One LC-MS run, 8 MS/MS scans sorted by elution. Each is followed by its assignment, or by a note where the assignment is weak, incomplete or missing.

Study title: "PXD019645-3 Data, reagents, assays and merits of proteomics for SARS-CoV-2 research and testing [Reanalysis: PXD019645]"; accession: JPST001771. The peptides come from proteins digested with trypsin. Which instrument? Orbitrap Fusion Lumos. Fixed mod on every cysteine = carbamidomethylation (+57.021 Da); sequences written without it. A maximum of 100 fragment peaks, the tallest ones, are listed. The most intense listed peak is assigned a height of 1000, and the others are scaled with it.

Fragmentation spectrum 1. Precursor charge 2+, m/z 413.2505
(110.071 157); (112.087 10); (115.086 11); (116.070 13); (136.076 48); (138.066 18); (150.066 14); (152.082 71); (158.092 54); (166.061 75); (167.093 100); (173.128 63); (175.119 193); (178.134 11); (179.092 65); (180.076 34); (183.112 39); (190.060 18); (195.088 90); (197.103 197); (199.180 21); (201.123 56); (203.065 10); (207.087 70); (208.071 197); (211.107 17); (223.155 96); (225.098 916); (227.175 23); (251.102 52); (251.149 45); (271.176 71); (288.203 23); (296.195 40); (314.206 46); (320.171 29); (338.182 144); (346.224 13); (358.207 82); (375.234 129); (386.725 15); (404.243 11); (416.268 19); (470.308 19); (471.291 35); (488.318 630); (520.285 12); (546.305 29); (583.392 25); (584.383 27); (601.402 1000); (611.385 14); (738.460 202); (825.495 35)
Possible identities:
  SHILSIR: 55%
  SHILSLR: 45%
Measured neutral mass: 824.486 Da
Annotated peaks for the first candidate: 110.071: imm(H) | 112.087: imm(R-NH3) | 158.092: y_1-NH3 | 173.128: LS-CO internal | 175.119: y_1 | 183.112: LS-H2O internal | 197.103: a_2 | 199.180: IL-CO internal | 201.123: LS internal | 207.087: b_2-H2O | 223.155: HI-CO internal | 225.098: b_2 | 227.175: IL internal | 251.149: HI internal | 271.176: y_2-NH3 | 288.203: y_2 | 296.195: ILS-H2O internal | 314.206: ILS internal | 320.171: b_3-H2O | 338.182: b_3 | 358.207: y_3-NH3 | 375.234: y_3 | 404.243: precursor-H2O++ | 470.308: y_4-H2O | 471.291: y_4-NH3 | 488.318: y_4 | 520.285: b_5-H2O | 583.392: y_5-H2O | 601.402: y_5 | 738.460: y_6 | 825.495: precursor

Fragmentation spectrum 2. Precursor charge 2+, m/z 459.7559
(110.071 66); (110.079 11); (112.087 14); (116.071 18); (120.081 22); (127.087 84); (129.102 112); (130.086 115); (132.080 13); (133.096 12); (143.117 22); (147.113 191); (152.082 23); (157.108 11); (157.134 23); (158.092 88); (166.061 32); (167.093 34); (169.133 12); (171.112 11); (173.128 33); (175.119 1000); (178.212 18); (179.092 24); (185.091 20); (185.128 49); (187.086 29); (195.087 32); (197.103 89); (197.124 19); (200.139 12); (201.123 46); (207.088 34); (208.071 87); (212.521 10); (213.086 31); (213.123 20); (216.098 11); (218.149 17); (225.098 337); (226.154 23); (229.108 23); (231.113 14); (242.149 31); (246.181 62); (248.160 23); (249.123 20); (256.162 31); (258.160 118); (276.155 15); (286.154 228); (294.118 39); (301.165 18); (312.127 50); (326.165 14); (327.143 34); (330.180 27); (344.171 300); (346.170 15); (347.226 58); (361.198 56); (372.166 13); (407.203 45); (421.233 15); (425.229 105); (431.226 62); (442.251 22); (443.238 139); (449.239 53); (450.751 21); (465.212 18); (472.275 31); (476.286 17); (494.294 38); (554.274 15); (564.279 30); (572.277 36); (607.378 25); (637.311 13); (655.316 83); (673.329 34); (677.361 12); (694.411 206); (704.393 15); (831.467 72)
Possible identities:
  SHSIFTVK: 99%
Monoisotopic mass: 917.4971 Da; Error: +0.2 ppm; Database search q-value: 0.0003; Measured neutral mass: 917.497 Da
Annotated peaks: 110.071: imm(H) | 120.081: imm(F) | 129.102: y_1-H2O | 130.086: y_1-NH3 | 147.113: y_1 | 197.103: a_2 | 207.088: b_2-H2O | 225.098: b_2 | 246.181: y_2 | 294.118: b_3-H2O | 312.127: b_3 | 347.226: y_3 | 407.203: b_4-H2O | 449.239: SIFT internal | 450.751: precursor-H2O++ | 476.286: y_4-H2O | 494.294: y_4 | 554.274: b_5-H2O | 572.277: b_5 | 607.378: y_5 | 655.316: b_6-H2O | 673.329: b_6 | 694.411: y_6 | 831.467: y_7

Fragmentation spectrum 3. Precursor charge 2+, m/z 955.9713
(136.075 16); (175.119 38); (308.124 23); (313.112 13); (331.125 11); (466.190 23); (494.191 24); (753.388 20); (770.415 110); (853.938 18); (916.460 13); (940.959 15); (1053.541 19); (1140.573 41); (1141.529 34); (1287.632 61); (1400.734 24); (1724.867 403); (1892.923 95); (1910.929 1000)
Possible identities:
  ADSGYLFSGSRPPSQVSR: 90%
Monoisotopic mass: 1909.9282 Da; Error: -0.1 ppm; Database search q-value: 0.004; Measured neutral mass: 1909.928 Da
Annotated peaks: 136.075: imm(Y) | 175.119: y_1 | 308.124: SGY internal | 313.112: b_4-H2O | 331.125: b_4 | 466.190: a_5 | 494.191: b_5 | 753.388: y_7-NH3 | 770.415: y_7 | 853.938: y_16-H2O++ | 1053.541: y_10-NH3 | 1140.573: y_11-NH3 | 1141.529: b_11 | 1287.632: y_12-NH3 | 1400.734: y_13-NH3 | 1724.867: y_16 | 1910.929: precursor

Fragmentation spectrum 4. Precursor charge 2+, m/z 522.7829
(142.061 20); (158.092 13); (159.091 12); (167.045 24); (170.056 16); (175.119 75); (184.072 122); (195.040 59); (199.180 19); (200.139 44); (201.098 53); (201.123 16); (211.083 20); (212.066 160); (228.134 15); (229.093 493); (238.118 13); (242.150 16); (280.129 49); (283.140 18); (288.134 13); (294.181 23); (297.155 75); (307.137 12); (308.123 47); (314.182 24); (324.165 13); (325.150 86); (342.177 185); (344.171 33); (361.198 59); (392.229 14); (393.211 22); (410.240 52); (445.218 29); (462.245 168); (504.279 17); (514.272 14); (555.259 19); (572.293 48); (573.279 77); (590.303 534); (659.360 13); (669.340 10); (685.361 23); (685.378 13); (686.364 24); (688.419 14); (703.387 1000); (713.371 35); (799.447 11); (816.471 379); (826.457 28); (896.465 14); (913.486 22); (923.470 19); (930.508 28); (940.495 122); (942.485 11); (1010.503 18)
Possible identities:
  NNIIQTWR: 99%
Monoisotopic mass: 1043.5512 Da; Error: +0.0 ppm; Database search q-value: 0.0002; Measured neutral mass: 1043.551 Da
Annotated peaks: 158.092: y_1-NH3 | 159.091: imm(W) | 175.119: y_1 | 200.139: NI-CO internal | 201.098: a_2 | 211.083: b_2-H2O | 212.066: b_2-NH3 | 228.134: NI internal | 229.093: b_2 | 242.150: IQ internal | 288.134: TW internal | 314.182: a_3 | 324.165: b_3-H2O | 325.150: b_3-NH3 | 342.177: b_3 | 344.171: y_2-NH3 | 361.198: y_2 | 445.218: y_3-NH3 | 462.245: y_3 | 514.272: precursor-NH3++ | 572.293: y_4-H2O | 573.279: y_4-NH3 | 590.303: y_4 | 685.378: y_5-H2O | 686.364: y_5-NH3 | 703.387: y_5 | 799.447: y_6-NH3 | 816.471: y_6 | 913.486: y_7-NH3 | 930.508: y_7

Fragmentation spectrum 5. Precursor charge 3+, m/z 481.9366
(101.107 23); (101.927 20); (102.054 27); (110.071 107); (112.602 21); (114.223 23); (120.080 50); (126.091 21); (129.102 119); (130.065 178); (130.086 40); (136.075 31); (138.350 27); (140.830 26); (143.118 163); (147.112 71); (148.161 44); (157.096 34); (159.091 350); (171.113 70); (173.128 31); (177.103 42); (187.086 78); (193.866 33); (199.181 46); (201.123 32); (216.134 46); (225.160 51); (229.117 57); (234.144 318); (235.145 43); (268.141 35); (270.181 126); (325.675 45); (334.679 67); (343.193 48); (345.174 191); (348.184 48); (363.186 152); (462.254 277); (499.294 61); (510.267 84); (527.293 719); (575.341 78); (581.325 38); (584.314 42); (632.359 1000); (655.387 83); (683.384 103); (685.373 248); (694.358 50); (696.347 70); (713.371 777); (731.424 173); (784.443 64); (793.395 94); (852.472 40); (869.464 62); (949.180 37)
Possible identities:
  QRLEWVGLVESK: 99%
Monoisotopic mass: 1442.7882 Da; Error: -0.1 ppm; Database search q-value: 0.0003; Measured neutral mass: 1442.788 Da
Annotated peaks: 101.107: imm(K) | 102.054: imm(E) | 129.102: y_1-H2O | 130.086: y_1-NH3 | 143.118: GL-CO internal | 147.112: y_1 | 157.096: VG internal | 159.091: imm(W) | 171.113: GL internal | 201.123: VE-CO internal | 216.134: y_2-H2O | 229.117: VE internal | 234.144: y_2 | 268.141: b_2-NH3 | 270.181: VGL internal | 345.174: y_3-H2O | 348.184: b_5-H2O++ | 363.186: y_3 | 462.254: y_4 | 499.294: a_4 | 510.267: b_4-NH3 | 527.293: b_4 | 575.341: y_5 | 632.359: y_6 | 685.373: a_5 | 696.347: b_5-NH3 | 713.371: b_5 | 731.424: y_7 | 869.464: b_7

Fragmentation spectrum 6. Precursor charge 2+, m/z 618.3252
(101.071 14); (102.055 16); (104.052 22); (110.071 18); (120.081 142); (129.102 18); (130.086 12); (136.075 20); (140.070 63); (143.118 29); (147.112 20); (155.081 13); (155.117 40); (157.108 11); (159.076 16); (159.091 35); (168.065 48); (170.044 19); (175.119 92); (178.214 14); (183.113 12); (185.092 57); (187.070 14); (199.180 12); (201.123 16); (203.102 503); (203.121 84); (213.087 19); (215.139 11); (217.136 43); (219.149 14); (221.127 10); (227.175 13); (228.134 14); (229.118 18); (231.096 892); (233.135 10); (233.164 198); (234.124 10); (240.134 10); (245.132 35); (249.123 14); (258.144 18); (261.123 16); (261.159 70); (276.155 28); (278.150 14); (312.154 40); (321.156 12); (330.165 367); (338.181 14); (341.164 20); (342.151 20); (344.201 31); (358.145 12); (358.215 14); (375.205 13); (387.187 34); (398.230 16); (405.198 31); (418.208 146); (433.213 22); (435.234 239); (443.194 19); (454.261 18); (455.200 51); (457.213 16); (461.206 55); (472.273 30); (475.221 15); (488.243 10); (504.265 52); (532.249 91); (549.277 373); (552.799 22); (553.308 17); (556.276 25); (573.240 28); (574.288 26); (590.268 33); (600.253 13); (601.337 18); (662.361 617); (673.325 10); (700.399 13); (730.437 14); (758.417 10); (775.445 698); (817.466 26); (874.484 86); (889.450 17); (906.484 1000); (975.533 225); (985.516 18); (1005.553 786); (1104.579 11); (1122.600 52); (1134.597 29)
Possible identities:
  TEVMLLNPYR: 99%
Monoisotopic mass: 1234.6380 Da; Error: -1.7 ppm; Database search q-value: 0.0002; Measured neutral mass: 1234.636 Da
Annotated peaks: 102.055: imm(E) | 104.052: imm(M) | 136.075: imm(Y) | 157.108: y_1-H2O | 175.119: y_1 | 199.180: LL-CO internal | 201.123: EV-CO internal | 203.102: a_2 | 213.087: b_2-H2O | 217.136: ML-CO internal | 227.175: LL internal | 228.134: LN internal | 229.118: EV internal | 231.096: b_2 | 245.132: ML internal | 261.123: PY internal | 312.154: b_3-H2O | 321.156: y_2-NH3 | 330.165: b_3 | 338.181: y_2 | 344.201: VML internal | 358.215: MLL internal | 418.208: y_3-NH3 | 433.213: a_4 | 435.234: y_3 | 443.194: b_4-H2O | 461.206: b_4 | 532.249: y_4-NH3 | 549.277: y_4 | 556.276: b_5-H2O | 574.288: b_5 | 662.361: y_5 | 758.417: y_6-NH3 | 775.445: y_6 | 889.450: y_7-NH3 | 906.484: y_7 | 1005.553: y_8 | 1134.597: y_9

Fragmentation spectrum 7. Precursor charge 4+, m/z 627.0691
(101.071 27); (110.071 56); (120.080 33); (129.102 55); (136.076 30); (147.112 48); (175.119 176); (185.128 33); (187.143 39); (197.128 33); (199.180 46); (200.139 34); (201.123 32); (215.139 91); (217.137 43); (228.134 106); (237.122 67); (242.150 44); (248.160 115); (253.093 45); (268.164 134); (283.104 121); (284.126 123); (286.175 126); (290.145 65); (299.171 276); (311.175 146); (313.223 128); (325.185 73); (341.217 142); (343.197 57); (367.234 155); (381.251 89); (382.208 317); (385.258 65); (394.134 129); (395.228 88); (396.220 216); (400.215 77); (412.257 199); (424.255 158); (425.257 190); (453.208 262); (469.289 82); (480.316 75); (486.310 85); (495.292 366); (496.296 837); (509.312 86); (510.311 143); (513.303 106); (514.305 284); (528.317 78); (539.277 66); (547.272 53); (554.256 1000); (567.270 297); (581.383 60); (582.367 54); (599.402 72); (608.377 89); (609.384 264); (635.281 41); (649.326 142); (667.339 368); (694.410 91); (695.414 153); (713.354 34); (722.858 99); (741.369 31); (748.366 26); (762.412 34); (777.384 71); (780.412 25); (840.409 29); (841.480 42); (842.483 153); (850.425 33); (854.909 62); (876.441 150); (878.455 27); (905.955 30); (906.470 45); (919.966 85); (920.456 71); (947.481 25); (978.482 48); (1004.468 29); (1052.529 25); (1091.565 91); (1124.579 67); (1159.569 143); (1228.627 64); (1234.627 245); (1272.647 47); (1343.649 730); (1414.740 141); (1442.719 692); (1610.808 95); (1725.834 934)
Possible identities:
  MLNHAPSVQIHDVPADLLTYDR: 99%
Monoisotopic mass: 2504.2482 Da; Error: -0.4 ppm; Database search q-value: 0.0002; Measured neutral mass: 2504.247 Da
Annotated peaks: 101.071: imm(Q) | 110.071: imm(H) | 136.076: imm(Y) | 175.119: y_1 | 187.143: LT-CO internal | 197.128: VP internal | 200.139: LN-CO internal | 215.139: LT internal | 217.137: a_2 | 228.134: LN internal | 242.150: QI internal | 253.093: HD internal | 268.164: VPA internal | 284.126: PAD internal | 290.145: y_2 | 341.217: VQI internal | 453.208: y_3 | 539.277: a_5 | 554.256: y_4 | 567.270: b_5 | 649.326: y_5-H2O | 667.339: y_5 | 713.354: b_13-NH3++ | 762.412: y_6-H2O | 850.425: b_8 | 854.909: b_16-NH3++ | 919.966: b_17++ | 978.482: b_9 | 1091.565: b_10 | 1228.627: b_11 | 1343.649: b_12 | 1442.719: b_13 | 1610.808: b_15 | 1725.834: b_16

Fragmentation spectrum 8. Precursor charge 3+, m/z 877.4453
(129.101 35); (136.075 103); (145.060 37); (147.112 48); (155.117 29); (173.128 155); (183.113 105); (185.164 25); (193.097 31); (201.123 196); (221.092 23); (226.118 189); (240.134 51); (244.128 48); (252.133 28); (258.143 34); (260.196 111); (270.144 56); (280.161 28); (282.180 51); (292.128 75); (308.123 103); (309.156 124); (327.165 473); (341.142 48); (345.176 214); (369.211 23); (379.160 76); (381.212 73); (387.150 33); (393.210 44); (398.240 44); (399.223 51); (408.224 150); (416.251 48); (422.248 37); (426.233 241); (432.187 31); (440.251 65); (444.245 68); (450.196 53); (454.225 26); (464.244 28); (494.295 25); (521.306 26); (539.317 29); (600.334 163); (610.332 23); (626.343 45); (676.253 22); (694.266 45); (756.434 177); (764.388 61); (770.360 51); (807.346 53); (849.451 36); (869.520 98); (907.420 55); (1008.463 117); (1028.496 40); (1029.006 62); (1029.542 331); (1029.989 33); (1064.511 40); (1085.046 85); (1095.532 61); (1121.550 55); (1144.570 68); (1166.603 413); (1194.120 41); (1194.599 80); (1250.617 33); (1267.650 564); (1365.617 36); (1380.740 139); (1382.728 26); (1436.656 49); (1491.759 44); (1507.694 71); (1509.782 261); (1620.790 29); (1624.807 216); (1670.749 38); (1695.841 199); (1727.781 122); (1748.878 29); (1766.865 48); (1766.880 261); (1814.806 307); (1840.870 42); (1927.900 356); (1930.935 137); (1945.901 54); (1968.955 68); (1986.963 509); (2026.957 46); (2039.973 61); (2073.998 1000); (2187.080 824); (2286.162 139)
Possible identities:
  GSVTVLSGYAADEITHCIRPQDIK: 99%
Monoisotopic mass: 2629.3170 Da; Error: -1.1 ppm; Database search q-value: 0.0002; Measured neutral mass: 2629.314 Da
Annotated peaks: 129.101: y_1-H2O | 136.075: imm(Y) | 145.060: b_2 | 147.112: y_1 | 173.128: VT-CO internal | 183.113: VT-H2O internal | 193.097: GY-CO internal | 201.123: VT internal | 221.092: GY internal | 226.118: b_3-H2O | 240.134: LSG-H2O internal | 244.128: b_3 | 258.143: LSG internal | 260.196: y_2 | 292.128: GYA internal | 308.123: SGY internal | 327.165: b_4-H2O | 341.142: PQD internal | 345.176: b_4 | 379.160: SGYA internal | 387.150: AADE internal | 416.251: a_5 | 426.233: b_5-H2O | 444.245: b_5 | 454.225: PQDI internal | 539.317: b_6-H2O | 600.334: y_5 | 626.343: b_7-H2O | 756.434: y_6 | 869.520: y_7 | 1028.496: y_18-H2O++ | 1029.006: y_18-H2O++ 13C | 1029.542: y_8 | 1085.046: y_19-H2O++ | 1121.550: b_12 | 1166.603: y_9 | 1250.617: y_10-NH3 | 1267.650: y_10 | 1380.740: y_11 | 1491.759: y_12-H2O | 1509.782: y_12 | 1624.807: y_13 | 1695.841: y_14 | 1748.878: y_15-H2O | 1766.880: y_15 | 1968.955: y_17-H2O | 1986.963: y_17 | 2073.998: y_18 | 2187.080: y_19 | 2286.162: y_20